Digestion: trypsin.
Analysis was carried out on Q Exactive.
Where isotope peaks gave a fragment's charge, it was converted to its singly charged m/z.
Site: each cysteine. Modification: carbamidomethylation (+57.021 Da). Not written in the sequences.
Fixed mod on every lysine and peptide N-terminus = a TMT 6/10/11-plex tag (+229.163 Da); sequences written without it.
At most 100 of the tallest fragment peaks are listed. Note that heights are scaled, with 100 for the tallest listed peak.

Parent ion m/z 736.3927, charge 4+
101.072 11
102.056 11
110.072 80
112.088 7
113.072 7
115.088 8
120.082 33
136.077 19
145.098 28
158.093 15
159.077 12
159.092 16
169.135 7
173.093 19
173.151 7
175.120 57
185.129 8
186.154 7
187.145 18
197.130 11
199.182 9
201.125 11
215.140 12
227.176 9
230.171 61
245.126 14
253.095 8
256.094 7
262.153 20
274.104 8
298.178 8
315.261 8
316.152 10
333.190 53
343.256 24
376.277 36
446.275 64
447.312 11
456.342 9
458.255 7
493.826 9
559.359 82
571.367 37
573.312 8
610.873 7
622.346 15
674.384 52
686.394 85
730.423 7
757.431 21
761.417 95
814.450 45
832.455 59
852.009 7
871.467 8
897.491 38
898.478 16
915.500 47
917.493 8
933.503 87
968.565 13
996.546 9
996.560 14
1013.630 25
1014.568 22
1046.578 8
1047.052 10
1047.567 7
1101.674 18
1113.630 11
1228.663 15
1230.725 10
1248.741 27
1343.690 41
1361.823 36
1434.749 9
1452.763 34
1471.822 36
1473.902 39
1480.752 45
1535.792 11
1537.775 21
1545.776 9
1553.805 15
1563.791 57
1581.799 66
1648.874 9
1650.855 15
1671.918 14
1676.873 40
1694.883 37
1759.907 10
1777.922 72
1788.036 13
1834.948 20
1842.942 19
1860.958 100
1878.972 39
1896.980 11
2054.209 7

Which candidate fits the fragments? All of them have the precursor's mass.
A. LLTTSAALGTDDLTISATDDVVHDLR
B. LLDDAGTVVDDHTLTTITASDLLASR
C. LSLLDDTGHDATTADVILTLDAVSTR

Pick B, LLDDAGTVVDDHTLTTITASDLLASR. Series b and y, matched ions: 3 for A, 26 for B and 3 for C.

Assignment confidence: near certain
Ion assignments: 175.120 (y1+ +R), 262.153 (y2+ +S), 333.190 (y3+ +A), 446.275 (y4+ +L), 559.359 (y5+ +L), 674.384 (y6+ +D), 761.417 (y7+ +S), 832.455 (y8+ +A), 933.503 (y9+ +T), 1046.578 (y10+ +I), 343.256 (b1+ +L), 456.342 (b2+ +L), 571.367 (b3+ +D), 686.394 (b4+ +D), 757.431 (b5+ +A), 814.450 (b6+ +G), 915.500 (b7+ +T), 1014.568 (b8+ +V), 1113.630 (b9+ +V), 1228.663 (b10+ +D), 1343.690 (b11+ +D), 1480.752 (b12+ +H), 1581.799 (b13+ +T), 1694.883 (b14+ +L), 898.478 (b15++ +T), 1896.980 (b16+ +T), 158.093 (y1-NH3+), 245.126 (y2-NH3+), 458.255 (y9-H2O++), 897.491 (b7-H2O+), 996.560 (b8-H2O+), 1563.791 (b13-H2O+), 1676.873 (b14-H2O+), 1777.922 (b15-H2O+), 1878.972 (b16-H2O+), 1047.052 (b18-H2O++), 315.261 (a1+), 1452.763 (a12+), 1553.805 (a13+), 145.098 (internal-TA-CO), 159.077 (internal-GT), 173.093 (internal-TA), 185.129 (internal-LA), 187.145 (internal-TL-CO), 197.130 (internal-TL-H2O), 199.182 (internal-LL-CO), 201.125 (internal-TV), 215.140 (internal-TL), 227.176 (internal-LL), 253.095 (internal-DH), 256.094 (internal-ASD-H2O), 274.104 (internal-ASD), 316.152 (internal-SDL), 110.072 (imm. H), 112.088 (imm. R-NH3), 230.171 (whole tag)